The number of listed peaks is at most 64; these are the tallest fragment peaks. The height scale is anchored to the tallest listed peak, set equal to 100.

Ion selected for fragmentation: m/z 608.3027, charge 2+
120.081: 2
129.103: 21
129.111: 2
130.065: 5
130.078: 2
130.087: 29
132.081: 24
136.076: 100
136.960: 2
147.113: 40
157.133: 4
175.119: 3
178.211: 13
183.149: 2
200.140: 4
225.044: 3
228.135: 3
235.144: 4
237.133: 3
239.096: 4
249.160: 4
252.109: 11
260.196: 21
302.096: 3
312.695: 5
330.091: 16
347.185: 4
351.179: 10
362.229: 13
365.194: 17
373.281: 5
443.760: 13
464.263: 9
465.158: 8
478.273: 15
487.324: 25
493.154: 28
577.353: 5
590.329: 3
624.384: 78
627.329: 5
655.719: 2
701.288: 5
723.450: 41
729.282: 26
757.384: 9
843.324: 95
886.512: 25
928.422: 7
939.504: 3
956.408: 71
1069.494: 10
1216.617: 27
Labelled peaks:
mz,ion
147.113,y1 +K
260.196,y2 +L
373.281,y3 +L
487.324,y4 +N
624.384,y5 +H
312.695,y5 2+
723.450,y6 +V
362.229,y6 2+
886.512,y7 +Y
443.760,y7 2+
330.091,b2 +C(pyrocam)W
493.154,b3 +Y
729.282,b5 +VH
843.324,b6 +N
956.408,b7 +L
1069.494,b8 +L
129.103,y1-H2O
130.087,y1-NH3
302.096,a2
465.158,a3
701.288,a5
200.140,NL-CO internal
228.135,NL internal
237.133,VH internal
252.109,HN internal
351.179,VHN internal
365.194,HNL internal
464.263,VHNL internal
136.076,Imm-Y
Possible identities:
- C(pyrocam)WYVHNLLK | 75%
Neutral mass: 1214.591 Da

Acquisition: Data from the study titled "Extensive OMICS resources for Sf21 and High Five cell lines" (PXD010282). Species in the dataset: Spodoptera frugiperda and Trichoplusia ni. Experimental condition: strain: High Five; material: cells; extract: tryptic peptides, high pH reversed-phase prefractionated; method: MaxQuant Andromeda peak list, HCD FTMS. Proteolytic enzyme: trypsin. Fragment peaks have been charge-reduced to 1+ wherever their charge could be determined.